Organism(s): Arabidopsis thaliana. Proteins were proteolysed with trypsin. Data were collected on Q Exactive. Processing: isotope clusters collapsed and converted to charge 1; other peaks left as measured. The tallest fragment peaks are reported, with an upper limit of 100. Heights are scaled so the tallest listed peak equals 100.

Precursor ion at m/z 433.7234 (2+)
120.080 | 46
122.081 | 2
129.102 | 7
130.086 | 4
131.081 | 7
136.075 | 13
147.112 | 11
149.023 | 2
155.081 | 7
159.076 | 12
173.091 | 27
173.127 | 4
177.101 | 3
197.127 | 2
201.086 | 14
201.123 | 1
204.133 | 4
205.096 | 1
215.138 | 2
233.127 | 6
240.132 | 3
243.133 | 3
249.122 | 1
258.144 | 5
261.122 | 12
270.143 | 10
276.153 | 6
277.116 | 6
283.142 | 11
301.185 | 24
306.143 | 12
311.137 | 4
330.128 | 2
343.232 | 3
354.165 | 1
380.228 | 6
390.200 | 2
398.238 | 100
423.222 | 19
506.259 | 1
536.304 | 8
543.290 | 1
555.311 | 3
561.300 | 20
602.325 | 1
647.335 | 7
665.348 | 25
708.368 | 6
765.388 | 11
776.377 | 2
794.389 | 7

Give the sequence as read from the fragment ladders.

The precursor, m/z 433.7234 with charge state 2+, has neutral mass 865.432 Da.

y series read C-terminus first; origin at water plus a proton (19.018):
y1 147.112: +128.094 = K
y2 204.133: +57.021 = G
y3 301.185: +97.052 = P
y4 398.238: +97.053 = P
y5 561.300: +163.062 = Y
y6 708.368: +147.068 = F
y7 765.388: +57.020 = G
Difference between MH+ and the last y ion: 101.05 = T

b series, read from the N-terminus, beginning at a proton (1.007):
b2 159.076: +158.069 = a gap that could be A + S, or G + T
b3 306.143: +147.067 = F

Peptide match TGFYPPGK; calc. mass 865.433 Da.

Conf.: near certain
Interpreted peaks: y1 (147.11); y2 (204.13); y3 (301.19); y4 (398.24); y5 (561.30); y6 (708.37); y7 (765.39); b2 (159.08); b3 (306.14); y1-H2O (129.10); y1-NH3 (130.09); y4-H2O (380.23); a2 (131.08); int PG (155.08); int GF-CO (177.10); int GF (205.10); int YP-CO (233.13); int YP (261.12); int FY-CO (283.14); int FY (311.14); immonium F (120.08); immonium Y (136.08)